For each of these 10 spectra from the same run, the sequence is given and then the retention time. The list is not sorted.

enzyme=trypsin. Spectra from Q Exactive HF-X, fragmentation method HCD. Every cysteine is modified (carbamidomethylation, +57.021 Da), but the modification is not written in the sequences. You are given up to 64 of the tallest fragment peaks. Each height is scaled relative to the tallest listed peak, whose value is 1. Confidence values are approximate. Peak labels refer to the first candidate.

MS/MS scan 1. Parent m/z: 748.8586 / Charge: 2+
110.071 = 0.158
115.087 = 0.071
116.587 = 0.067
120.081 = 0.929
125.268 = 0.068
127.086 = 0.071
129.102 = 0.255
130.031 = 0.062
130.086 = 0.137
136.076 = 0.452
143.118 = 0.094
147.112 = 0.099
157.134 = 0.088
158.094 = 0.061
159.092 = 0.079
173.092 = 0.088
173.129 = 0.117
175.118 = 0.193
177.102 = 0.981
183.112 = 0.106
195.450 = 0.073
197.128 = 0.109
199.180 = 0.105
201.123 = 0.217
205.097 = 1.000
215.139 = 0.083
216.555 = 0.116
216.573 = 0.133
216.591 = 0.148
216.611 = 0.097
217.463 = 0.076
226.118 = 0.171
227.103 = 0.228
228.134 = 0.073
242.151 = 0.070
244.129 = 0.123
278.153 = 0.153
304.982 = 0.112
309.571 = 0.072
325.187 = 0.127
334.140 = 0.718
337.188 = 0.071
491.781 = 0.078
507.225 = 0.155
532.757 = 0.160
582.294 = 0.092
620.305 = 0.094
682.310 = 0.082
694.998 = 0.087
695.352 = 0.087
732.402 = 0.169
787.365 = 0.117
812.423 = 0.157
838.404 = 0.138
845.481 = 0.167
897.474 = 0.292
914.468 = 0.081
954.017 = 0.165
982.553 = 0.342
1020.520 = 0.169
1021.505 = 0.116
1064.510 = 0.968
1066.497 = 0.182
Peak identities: 147.11 [y1], 278.15 [y2], 507.23 [y4], 620.31 [y5], 838.40 [y7], 1064.51 [y9], 532.76 [y9^2], 582.29 [y10^2], 205.10 [b2], 334.14 [b3], 129.10 [y1-18], 130.09 [y1-17], 177.10 [a2], 197.13 [internal VP], 227.10 [internal PE], 228.13 [internal LN], 120.08 [Imm-F]
Top hit: GFEVPEFALNDMK
Assignment confidence: 99%
Eluted at 82.5 min

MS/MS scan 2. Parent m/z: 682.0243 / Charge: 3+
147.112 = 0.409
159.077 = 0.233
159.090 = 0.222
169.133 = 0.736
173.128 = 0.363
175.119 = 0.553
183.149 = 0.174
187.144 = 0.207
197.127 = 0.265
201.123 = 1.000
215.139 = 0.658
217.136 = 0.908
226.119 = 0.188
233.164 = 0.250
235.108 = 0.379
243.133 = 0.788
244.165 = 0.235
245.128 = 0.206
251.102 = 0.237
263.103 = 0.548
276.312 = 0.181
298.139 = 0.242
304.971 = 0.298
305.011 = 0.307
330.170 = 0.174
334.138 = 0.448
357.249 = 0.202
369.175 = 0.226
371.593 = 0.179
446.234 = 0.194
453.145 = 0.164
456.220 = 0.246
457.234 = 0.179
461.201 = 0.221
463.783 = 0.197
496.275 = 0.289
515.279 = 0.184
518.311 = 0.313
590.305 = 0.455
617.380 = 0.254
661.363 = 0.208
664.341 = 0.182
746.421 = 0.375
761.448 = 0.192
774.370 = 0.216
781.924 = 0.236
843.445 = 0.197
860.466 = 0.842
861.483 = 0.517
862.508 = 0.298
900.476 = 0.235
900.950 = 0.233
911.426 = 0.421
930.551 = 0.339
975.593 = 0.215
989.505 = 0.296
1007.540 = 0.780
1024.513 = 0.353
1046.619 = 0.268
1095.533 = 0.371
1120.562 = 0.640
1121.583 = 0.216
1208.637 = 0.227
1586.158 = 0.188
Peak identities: 175.12 [y1], 446.23 [y4], 774.37 [y7], 911.43 [y8], 456.22 [y8^2], 1024.51 [y9], 1095.53 [y10], 1208.64 [y11], 661.36 [y12^2], 900.48 [y16^2], 245.13 [b2], 217.14 [a2]
Top hit: IMDYSLLLAIHNVDEAAR
Assignment confidence: 99%
Eluted at 86.7 min

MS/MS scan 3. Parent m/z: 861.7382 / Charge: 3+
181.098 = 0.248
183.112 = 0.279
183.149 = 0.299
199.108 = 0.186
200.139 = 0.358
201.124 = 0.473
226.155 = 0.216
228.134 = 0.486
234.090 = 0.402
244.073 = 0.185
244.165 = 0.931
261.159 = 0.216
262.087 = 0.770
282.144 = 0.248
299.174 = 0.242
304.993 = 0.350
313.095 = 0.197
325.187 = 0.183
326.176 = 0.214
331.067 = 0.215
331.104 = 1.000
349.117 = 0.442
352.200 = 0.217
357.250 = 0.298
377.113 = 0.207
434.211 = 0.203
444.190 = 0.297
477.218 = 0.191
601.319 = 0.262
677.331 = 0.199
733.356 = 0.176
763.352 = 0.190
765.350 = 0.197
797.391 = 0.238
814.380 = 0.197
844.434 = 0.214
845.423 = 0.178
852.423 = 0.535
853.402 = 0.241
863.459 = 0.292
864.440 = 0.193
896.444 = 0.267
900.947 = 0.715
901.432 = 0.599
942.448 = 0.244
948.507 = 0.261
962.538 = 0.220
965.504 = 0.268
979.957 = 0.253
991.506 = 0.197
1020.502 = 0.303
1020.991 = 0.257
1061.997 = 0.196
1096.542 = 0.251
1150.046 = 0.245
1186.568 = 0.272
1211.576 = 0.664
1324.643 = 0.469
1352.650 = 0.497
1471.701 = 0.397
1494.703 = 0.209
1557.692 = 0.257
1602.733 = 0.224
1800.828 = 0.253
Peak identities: 244.17 [y2], 357.25 [y3], 601.32 [y5], 852.42 [y7], 965.50 [y8], 1096.54 [y9], 1211.58 [y10], 1324.64 [y11], 1471.70 [y12], 900.95 [y15^2], 979.96 [y17^2], 262.09 [b2], 349.12 [b3], 226.16 [y2-18], 942.45 [y16-18^2], 244.07 [b2-18], 331.10 [b3-18], 444.19 [b4-18], 234.09 [a2], 181.10 [internal TP-18], 183.11 [internal SL-18], 199.11 [internal TP], 200.14 [internal LN-28], 201.12 [internal SL], 228.13 [internal LN], 261.16 [internal FI], 477.22 [internal PTMF]
Top hit: CTSLYGTPTMFIDMLNHEDLPK
Assignment confidence: 99%
Eluted at 92.2 min

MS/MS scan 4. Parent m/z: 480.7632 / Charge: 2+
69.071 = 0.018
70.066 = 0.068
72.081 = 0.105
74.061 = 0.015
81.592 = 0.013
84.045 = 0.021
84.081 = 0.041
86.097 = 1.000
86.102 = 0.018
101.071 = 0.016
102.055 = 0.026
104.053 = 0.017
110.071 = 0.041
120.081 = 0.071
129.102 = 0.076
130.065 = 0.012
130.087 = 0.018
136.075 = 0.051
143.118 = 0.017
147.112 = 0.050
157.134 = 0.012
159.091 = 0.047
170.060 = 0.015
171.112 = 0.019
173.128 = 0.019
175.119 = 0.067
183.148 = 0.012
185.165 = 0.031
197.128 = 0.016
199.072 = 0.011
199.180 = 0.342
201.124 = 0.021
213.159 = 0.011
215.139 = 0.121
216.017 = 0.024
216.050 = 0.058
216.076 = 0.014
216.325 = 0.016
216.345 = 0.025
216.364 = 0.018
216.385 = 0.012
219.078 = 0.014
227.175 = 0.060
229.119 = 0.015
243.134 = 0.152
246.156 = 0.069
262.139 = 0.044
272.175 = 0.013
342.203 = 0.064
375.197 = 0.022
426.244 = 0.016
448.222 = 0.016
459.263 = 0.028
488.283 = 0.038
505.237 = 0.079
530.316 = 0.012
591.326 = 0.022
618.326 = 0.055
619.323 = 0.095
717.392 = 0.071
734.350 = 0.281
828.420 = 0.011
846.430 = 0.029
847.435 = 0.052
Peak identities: 175.12 [y1], 246.16 [y2], 375.20 [y3], 488.28 [y4], 619.32 [y5], 734.35 [y6], 847.44 [y7], 227.18 [b2], 342.20 [b3], 199.18 [a2], 201.12 [internal ID-28], 215.14 [internal LE-28], 229.12 [internal ID], 243.13 [internal LE], 84.05 [Imm-E-18], 86.10 [Imm-L/I], 102.06 [Imm-E], 104.05 [Imm-M]
Top hit: LIDMLEAR
Assignment confidence: 99%
Eluted at 60.5 min

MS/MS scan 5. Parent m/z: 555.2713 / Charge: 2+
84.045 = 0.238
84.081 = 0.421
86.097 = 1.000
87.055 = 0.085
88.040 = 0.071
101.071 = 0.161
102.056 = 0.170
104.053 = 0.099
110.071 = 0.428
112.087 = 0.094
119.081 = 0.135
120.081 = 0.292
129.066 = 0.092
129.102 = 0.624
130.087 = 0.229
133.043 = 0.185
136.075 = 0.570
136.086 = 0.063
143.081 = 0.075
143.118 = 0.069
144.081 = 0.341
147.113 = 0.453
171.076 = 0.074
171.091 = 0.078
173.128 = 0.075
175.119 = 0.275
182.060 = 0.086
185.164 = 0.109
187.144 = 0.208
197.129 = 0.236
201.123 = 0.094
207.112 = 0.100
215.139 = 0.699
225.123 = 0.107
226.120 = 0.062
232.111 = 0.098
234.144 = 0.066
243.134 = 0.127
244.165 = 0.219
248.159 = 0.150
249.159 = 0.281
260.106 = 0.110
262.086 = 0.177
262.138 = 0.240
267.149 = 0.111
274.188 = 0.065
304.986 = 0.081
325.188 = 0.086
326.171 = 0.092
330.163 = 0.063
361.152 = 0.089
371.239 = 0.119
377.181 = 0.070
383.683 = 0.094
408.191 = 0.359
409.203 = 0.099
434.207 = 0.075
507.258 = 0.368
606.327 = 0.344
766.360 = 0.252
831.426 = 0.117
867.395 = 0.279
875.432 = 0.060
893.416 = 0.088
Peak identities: 147.11 [y1], 248.16 [y2], 408.19 [y3], 507.26 [y4], 606.33 [y5], 766.36 [y6], 383.68 [y6^2], 434.21 [y7^2], 243.13 [b2], 129.10 [y1-18], 130.09 [y1-17], 225.12 [b2-18], 326.17 [b3-18], 102.06 [a1], 215.14 [a2], 361.15 [internal TCV], 84.05 [Imm-E-18], 84.08 [Imm-K-17], 86.10 [Imm-L/I], 133.04 [Imm-C(cam)]
Top hit: ELTCVVCTK
Assignment confidence: 99%
Eluted at 40.4 min

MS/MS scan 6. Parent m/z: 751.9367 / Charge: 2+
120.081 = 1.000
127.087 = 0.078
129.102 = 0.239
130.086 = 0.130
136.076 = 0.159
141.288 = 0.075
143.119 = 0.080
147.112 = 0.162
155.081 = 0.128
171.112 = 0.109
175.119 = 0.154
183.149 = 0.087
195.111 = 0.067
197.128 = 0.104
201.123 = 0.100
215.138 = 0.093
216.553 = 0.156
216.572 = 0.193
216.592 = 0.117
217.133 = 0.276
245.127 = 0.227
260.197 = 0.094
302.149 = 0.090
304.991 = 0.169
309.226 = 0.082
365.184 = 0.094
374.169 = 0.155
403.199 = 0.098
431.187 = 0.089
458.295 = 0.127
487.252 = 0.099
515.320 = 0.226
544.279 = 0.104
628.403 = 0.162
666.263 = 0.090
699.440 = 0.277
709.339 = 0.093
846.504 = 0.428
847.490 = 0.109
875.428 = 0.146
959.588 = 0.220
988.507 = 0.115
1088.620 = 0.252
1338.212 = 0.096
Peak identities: 147.11 [y1], 260.20 [y2], 458.30 [y4], 515.32 [y5], 628.40 [y6], 699.44 [y7], 846.50 [y8], 959.59 [y9], 1088.62 [y10], 171.11 [b2], 544.28 [b5], 129.10 [y1-18], 130.09 [y1-17], 143.12 [a2], 127.09 [internal GP-28], 155.08 [internal GP], 197.13 [internal TL-18], 215.14 [internal TL], 217.13 [internal PF-28], 245.13 [internal PF], 302.15 [internal GPF], 374.17 [internal PFE], 487.25 [internal PFEL], 120.08 [Imm-F]
Top hit: LGPFELFALGPTLK
Assignment confidence: 99%
Eluted at 95.5 min

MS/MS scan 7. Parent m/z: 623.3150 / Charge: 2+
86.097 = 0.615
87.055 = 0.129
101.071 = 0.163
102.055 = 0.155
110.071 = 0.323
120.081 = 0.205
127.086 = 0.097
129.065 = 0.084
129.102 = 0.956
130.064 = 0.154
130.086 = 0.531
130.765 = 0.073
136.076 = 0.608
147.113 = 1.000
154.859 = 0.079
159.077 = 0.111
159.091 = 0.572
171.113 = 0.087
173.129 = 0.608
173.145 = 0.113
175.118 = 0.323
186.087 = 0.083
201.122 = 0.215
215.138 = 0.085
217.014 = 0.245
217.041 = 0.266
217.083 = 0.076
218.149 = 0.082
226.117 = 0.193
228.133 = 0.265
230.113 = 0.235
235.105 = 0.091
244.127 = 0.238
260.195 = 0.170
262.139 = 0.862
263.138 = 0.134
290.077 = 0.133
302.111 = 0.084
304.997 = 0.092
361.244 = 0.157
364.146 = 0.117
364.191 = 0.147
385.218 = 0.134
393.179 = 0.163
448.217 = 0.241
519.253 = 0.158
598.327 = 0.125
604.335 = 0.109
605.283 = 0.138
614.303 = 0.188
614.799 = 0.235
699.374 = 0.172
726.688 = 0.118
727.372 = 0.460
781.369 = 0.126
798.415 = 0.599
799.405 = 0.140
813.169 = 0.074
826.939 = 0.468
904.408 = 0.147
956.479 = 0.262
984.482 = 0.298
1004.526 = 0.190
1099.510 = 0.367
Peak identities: 147.11 [y1], 262.14 [y2], 448.22 [y3], 519.25 [y4], 385.22 [b3], 598.33 [b5], 727.37 [b6], 364.19 [b6^2], 798.42 [b7], 984.48 [b8], 1099.51 [b9], 129.10 [y1-18], 130.09 [y1-17], 244.13 [y2-18], 781.37 [b7-17], 699.37 [a6], 614.30 [precursor-18^2], 614.80 [precursor-17^2], 87.06 [Imm-N], 102.06 [Imm-E], 159.09 [Imm-W]
Top hit: RVEVNEAWDK
Assignment confidence: 99%
Eluted at 38.2 min

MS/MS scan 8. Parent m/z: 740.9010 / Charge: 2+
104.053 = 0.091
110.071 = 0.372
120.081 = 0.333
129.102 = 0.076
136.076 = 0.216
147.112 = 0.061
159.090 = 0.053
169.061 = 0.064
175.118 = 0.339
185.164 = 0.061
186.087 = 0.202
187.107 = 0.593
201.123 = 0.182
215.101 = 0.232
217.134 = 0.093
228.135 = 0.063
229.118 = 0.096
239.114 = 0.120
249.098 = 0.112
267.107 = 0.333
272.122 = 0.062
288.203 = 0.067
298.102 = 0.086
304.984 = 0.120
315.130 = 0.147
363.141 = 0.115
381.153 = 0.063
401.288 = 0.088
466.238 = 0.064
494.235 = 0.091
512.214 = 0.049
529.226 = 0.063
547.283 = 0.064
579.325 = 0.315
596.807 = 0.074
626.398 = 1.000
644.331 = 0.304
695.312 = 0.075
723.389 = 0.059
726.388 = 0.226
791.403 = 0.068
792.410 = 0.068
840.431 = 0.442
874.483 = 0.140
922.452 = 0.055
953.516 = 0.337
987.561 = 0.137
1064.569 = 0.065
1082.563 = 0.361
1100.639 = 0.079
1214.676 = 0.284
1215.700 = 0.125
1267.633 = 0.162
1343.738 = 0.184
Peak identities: 175.12 [y1], 288.20 [y2], 401.29 [y3], 874.48 [y7], 987.56 [y8], 1100.64 [y9], 1214.68 [y10], 1343.74 [y11], 267.11 [b2], 381.15 [b3], 494.24 [b4], 249.10 [b2-18], 363.14 [b3-18], 239.11 [a2], 466.24 [a4], 104.05 [Imm-M], 110.07 [Imm-H]
Top hit: HENIINIMDIIR
Assignment confidence: 99%
Eluted at 86.1 min

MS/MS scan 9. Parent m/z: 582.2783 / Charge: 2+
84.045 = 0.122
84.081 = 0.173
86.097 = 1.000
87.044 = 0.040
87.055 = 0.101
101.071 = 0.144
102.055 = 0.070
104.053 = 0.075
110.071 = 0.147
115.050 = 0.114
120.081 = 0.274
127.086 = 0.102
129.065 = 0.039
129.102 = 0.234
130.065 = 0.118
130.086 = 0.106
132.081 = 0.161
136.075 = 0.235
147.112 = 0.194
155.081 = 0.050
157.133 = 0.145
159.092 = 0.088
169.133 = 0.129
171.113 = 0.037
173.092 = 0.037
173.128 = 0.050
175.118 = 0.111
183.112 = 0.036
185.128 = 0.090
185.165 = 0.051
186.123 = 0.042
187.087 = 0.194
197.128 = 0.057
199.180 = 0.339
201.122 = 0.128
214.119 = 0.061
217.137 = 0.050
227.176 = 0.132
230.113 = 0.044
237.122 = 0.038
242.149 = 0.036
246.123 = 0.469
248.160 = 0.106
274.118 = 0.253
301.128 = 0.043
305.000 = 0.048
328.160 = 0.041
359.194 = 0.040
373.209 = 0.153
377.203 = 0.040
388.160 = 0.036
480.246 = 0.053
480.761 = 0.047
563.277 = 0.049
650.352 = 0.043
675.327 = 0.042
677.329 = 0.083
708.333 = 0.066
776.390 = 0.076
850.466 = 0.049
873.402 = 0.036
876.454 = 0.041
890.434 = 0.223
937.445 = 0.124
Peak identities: 147.11 [y1], 248.16 [y2], 377.20 [y3], 563.28 [y4], 677.33 [y5], 776.39 [y6], 890.43 [y7], 274.12 [b2], 388.16 [b3], 129.10 [y1-18], 130.09 [y1-17], 359.19 [y3-18], 873.40 [y7-17], 246.12 [a2], 328.16 [internal NVN], 84.05 [Imm-E-18], 84.08 [Imm-K-17], 87.06 [Imm-N], 102.06 [Imm-E], 159.09 [Imm-W]
Top hit: SWNVNWETK
Assignment confidence: 99%
Eluted at 57.1 min

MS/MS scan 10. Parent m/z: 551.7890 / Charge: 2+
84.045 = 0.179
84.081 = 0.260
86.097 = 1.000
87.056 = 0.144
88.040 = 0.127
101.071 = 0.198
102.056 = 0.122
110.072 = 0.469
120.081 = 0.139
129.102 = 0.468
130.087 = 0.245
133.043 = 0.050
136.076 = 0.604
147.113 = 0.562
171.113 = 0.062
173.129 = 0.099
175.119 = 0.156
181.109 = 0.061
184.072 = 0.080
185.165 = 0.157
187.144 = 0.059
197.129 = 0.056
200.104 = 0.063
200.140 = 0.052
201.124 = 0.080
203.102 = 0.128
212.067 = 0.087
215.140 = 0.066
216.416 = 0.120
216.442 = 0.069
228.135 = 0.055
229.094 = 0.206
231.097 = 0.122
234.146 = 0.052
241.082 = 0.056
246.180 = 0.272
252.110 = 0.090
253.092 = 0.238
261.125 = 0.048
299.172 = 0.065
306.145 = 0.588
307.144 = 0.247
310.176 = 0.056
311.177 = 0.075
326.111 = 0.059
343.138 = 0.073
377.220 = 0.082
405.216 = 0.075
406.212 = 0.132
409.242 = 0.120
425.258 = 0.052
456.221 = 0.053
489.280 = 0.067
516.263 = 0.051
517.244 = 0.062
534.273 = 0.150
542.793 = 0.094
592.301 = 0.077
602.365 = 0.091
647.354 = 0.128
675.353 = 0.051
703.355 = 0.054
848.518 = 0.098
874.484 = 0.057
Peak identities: 147.11 [y1], 307.14 [y2], 406.21 [y3], 534.27 [y4], 647.35 [y5], 874.48 [y7], 229.09 [b2], 343.14 [b3], 456.22 [b4], 129.10 [y1-18], 130.09 [y1-17], 516.26 [y4-18], 517.24 [y4-17], 212.07 [b2-17], 326.11 [b3-17], 87.06 [a1], 84.05 [Imm-Q-17], 84.08 [Imm-K-17], 86.10 [Imm-L/I], 101.07 [Imm-Q], 133.04 [Imm-C(cam)]
Top hit: NNNLLQVCK
Assignment confidence: 99%
Eluted at 45.1 min